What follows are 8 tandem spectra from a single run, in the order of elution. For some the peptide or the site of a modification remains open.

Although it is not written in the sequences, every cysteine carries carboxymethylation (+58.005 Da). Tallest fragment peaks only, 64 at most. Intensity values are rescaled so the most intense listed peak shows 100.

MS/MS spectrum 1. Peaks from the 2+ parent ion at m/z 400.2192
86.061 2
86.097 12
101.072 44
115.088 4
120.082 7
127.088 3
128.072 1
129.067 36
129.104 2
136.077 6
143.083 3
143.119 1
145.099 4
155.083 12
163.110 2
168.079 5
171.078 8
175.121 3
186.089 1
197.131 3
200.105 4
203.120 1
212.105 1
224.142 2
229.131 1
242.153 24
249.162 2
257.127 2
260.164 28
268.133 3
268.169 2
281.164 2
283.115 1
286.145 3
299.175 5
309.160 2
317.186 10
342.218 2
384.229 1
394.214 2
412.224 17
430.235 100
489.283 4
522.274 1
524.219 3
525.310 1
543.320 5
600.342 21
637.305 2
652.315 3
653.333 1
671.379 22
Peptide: no confident match

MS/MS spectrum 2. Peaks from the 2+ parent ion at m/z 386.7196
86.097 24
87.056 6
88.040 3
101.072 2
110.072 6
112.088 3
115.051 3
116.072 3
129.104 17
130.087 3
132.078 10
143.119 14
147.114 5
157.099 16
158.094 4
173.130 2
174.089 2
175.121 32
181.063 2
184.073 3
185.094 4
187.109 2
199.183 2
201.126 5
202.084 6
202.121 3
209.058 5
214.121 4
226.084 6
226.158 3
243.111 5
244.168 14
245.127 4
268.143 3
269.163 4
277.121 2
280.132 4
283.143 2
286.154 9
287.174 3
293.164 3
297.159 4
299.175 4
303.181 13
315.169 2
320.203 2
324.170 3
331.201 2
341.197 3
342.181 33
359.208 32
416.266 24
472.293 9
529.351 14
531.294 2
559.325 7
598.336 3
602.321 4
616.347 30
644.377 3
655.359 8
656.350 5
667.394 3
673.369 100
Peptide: VGGSLPSR (confidence 0.99)
Elemental formula: C32H57N11O11
Calculated monoisotopic mass: 771.4239 Da
Annotated peaks: 673.369: y7; 342.181: y3-NH3; 359.208: y3; 175.121: y1; 616.347: y6; 86.097: imm. L/I; 129.104: a2; 157.099: b2; 472.293: y4; 655.359: y7-H2O; 559.325: y5; 87.056: int GG-CO; 202.084: int GGS; 201.126: int SL; 185.094: int PS; 158.094: y1-NH3; 214.121: b3; 245.127: y2-NH3; 184.073: int GGS-H2O; 341.197: y3-H2O; 115.051: int GG; 112.088: imm. R-NH3; 598.336: y6-H2O; 283.143: b4-H2O; 315.169: int GGSL; 173.130: int SL-CO

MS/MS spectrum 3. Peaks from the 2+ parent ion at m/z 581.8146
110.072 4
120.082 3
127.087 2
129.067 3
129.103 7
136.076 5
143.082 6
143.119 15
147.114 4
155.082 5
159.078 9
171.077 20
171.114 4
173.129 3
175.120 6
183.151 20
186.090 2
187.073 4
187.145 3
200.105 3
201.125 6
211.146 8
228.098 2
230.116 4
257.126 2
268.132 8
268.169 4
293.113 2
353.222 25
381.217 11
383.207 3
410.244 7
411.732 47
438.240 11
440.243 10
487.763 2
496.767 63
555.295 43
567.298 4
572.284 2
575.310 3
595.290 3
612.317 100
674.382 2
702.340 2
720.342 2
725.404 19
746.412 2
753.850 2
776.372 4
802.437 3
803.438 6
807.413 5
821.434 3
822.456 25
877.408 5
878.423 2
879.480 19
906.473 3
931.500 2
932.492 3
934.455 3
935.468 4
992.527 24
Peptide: no peptide assigned

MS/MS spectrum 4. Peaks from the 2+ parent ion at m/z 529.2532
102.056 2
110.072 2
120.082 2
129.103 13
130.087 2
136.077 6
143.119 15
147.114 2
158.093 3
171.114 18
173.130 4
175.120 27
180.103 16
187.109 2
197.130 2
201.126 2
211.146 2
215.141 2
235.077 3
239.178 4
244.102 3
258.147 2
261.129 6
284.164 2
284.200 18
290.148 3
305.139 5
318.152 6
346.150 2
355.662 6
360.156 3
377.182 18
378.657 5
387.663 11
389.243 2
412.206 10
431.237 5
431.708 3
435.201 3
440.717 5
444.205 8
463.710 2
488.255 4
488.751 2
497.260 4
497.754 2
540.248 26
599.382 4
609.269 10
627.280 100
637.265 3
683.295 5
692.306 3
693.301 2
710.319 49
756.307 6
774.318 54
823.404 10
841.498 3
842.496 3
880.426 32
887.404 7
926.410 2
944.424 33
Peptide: LGLM(+15.99)SYSDR (confidence 0.99)
Elemental formula: C44H72N12O16S
Calculated monoisotopic mass: 1056.4910 Da
Annotated peaks: 627.280: y5; 774.318: y6; 710.319: y6-CH4SO; 944.424: y8; 880.426: y8-CH4SO; 175.120: y1; 540.248: y4; 377.182: y3; 171.114: b2; 284.200: b3; 143.119: a2; 387.663: y6++; 412.206: y7-CH4SO++; 609.269: y5-H2O; 823.404: y7-CH4SO; 444.205: y7++; 887.404: y7; 136.077: imm. Y; 355.662: y6-CH4SO++; 318.152: int GLM(+15.99); 756.307: y6-H2O; 261.129: int LM(+15.99); 305.139: y5-H2O++; 378.657: y6-H2O++; 431.237: b4; 497.260: p-CH4SO++; 290.148: y2; 235.077: int M(+15.99)S; 435.201: y7-H2O++; 360.156: y3-NH3; 158.093: y1-NH3; 926.410: y8-H2O; 463.710: y8-H2O++

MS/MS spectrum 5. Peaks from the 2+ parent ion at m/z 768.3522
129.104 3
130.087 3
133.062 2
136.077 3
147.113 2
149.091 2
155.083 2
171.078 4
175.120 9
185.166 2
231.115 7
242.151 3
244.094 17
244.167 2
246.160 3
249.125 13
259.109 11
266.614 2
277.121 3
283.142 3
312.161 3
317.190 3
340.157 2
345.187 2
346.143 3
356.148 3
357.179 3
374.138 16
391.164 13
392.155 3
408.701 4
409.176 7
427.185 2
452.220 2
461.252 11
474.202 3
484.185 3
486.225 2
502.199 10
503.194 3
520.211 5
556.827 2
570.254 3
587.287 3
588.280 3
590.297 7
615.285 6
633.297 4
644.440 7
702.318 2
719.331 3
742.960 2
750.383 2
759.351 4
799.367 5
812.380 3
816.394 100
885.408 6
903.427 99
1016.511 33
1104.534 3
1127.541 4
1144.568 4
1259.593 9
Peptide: EFDQLSPEESQAR (confidence 0.99)
Elemental formula: C64H98N18O26
Calculated monoisotopic mass: 1534.6900 Da
Annotated peaks: 816.394: y7; 903.427: y8; 1016.511: y9; 244.094: int DQ; 374.138: b3-H2O; 391.164: int FDQ; 249.125: a2; 259.109: b2-H2O; 461.252: y4; 502.199: b4-H2O; 175.120: y1; 1259.593: y11; 590.297: y5; 615.285: b5-H2O; 885.408: y8-H2O; 799.367: b7-H2O; 520.211: b4; 1144.568: y10; 759.351: p-H2O++; 408.701: y7++; 633.297: b5; 1127.541: y10-NH3; 719.331: y6; 392.155: b3; 246.160: y2; 356.148: int PEE; 242.151: int QL; 277.121: b2; 357.179: int DQL; 452.220: y8++; 702.318: b6-H2O

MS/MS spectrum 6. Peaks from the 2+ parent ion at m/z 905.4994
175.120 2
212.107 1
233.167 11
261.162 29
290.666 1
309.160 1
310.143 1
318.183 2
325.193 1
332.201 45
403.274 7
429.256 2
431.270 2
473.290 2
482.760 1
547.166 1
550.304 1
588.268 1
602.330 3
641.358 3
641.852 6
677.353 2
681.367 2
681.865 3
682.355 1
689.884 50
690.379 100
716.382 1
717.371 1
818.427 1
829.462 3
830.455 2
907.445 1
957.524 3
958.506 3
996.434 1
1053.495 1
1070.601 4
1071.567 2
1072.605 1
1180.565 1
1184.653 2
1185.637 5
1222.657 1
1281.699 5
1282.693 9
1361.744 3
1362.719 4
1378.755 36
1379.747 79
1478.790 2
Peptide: no confident match

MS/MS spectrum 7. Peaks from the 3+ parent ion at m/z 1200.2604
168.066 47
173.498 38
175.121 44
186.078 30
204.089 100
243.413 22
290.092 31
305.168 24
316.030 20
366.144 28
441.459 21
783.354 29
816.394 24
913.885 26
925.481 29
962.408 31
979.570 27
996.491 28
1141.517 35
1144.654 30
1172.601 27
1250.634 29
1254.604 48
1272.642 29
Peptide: not identified

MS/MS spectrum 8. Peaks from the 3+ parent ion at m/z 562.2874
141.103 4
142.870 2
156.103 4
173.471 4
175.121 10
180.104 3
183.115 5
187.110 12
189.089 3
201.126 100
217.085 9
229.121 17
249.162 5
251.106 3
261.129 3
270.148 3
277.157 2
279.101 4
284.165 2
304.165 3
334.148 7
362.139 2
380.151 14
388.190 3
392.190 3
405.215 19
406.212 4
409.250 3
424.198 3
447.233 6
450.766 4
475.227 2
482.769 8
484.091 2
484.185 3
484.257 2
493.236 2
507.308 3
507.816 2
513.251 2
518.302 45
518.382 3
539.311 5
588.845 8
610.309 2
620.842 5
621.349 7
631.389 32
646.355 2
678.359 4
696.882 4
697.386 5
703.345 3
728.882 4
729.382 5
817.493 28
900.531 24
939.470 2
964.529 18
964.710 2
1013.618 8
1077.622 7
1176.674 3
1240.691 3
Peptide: unidentified

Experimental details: The sample derives from Sus scrofa. The sample: material: small intestinal submucosa; treatment: decellularized (commercial). Digestion was done with trypsin. Which instrument? Orbitrap Fusion.